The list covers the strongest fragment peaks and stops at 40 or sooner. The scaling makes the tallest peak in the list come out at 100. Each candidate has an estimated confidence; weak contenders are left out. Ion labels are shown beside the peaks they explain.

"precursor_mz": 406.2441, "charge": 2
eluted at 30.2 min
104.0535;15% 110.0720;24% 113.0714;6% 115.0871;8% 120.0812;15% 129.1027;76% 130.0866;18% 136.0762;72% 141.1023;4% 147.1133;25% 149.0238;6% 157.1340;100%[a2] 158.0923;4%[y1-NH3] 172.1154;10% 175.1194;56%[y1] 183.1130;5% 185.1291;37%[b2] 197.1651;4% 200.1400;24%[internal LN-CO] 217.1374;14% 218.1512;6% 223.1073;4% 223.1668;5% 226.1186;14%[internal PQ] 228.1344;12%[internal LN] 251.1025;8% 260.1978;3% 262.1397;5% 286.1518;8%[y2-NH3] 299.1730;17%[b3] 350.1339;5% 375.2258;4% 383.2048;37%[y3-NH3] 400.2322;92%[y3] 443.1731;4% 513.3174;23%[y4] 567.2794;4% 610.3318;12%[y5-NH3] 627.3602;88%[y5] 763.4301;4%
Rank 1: ALNIPQR
Confidence in the match: confident, 98%
Precursor mass error: +3.0 ppm
Explained intensity: 60%
Bond coverage: 4 of 6
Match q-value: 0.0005
Residues the ladder does not order: A1-L2, P5-Q6

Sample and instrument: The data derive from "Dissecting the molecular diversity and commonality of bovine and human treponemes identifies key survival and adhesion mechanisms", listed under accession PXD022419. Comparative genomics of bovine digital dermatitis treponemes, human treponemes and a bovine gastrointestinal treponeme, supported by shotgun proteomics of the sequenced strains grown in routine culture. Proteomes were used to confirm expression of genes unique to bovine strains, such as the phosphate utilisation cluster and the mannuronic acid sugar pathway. Recorded for this sample: material: cell pellet. The proteins underwent trypsin digestion. MS used: Q Exactive.